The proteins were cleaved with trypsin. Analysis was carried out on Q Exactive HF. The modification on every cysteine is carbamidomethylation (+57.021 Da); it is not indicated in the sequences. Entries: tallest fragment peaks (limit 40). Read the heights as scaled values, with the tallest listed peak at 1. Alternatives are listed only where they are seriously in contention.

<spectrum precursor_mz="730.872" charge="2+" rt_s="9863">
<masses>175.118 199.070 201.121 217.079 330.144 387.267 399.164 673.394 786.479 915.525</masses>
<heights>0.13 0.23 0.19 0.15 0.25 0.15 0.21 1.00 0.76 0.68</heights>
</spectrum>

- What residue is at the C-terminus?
  Arginine, i.e. R.

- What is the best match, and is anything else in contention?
  (pyro)-QFASEEISAQVLR - 99%

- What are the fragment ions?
  673.394 [y6+], 786.479 [y7+], 915.525 [y8+], 330.144 [b3+], 199.070 [internal SE-H2O], 399.164 [b4-H2O+], 201.121 [internal IS], 217.079 [internal SE], 387.267 [y3+], 175.118 [y1+]

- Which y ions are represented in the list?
  y1, y3, y6, y7 and y8.

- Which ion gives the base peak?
  The peak at m/z 673.394 is y6+: the last 6 residues (SAQVLR), charge 1+.

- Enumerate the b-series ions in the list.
  b3.

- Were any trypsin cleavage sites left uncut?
  No missed cleavages.